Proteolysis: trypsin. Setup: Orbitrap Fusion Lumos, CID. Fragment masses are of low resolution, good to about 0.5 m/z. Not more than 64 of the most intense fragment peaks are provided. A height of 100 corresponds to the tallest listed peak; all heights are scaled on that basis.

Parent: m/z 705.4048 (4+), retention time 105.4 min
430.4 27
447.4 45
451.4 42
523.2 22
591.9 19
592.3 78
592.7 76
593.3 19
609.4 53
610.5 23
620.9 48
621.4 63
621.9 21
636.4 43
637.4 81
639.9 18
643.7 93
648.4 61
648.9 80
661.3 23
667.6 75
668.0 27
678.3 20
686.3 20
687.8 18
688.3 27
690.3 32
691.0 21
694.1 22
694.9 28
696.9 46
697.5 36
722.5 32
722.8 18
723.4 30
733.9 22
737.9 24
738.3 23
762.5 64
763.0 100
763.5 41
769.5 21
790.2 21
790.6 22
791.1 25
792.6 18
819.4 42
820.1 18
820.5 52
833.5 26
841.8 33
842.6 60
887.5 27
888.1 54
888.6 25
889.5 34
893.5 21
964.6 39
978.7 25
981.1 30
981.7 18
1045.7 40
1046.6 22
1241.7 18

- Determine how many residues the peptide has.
  Residue count: 23.

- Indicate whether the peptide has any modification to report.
  Yes. Modification list: a TMTpro tag on the N-terminus.

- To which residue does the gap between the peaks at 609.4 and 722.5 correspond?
  A gap of 113.1 fits leucine or isoleucine (L/I), residue mass 113.1.

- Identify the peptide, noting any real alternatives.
  1. (tmtpro)-FALPSPQHILGLPVGQHIYLSAR (confidence 99%)

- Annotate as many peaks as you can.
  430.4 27 y7++
447.4 45 ?
451.4 42 ?
523.2 22 ?
591.9 19 b8++
592.3 78 ?
592.7 76 ?
593.3 19 ?
609.4 53 y5+
610.5 23 y5+ 13C
620.9 48 y11++
621.4 63 ?
621.9 21 ?
636.4 43 b3+
637.4 81 ?
639.9 18 ?
643.7 93 ?
648.4 61 b9++
648.9 80 ?
661.3 23 ?
667.6 75 ?
668.0 27 ?
678.3 20 ?
686.3 20 ?
687.8 18 ?
688.3 27 ?
690.3 32 ?
691.0 21 ?
694.1 22 ?
694.9 28 ?
696.9 46 ?
697.5 36 ?
722.5 32 y6+
722.8 18 ?
723.4 30 ?
733.9 22 ?
737.9 24 ?
738.3 23 ?
762.5 64 y14++
763.0 100 ?
763.5 41 ?
769.5 21 ?
790.2 21 b12++ or y22+++
790.6 22 ?
791.1 25 ?
792.6 18 ?
819.4 42 y15++
820.1 18 ?
820.5 52 b5+
833.5 26 ?
841.8 33 ?
842.6 60 ?
887.5 27 y16++
888.1 54 ?
888.6 25 ?
889.5 34 ?
893.5 21 ?
964.6 39 ?
978.7 25 ?
981.1 30 ?
981.7 18 ?
1045.7 40 b7+
1046.6 22 b7+ 13C
1241.7 18 ?

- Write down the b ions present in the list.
  b3, b5, b7, b8 and b9.

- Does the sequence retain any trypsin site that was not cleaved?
  Missed sites: 0.

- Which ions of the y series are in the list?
  y5, y6, y7, y11, y14, y15 and y16.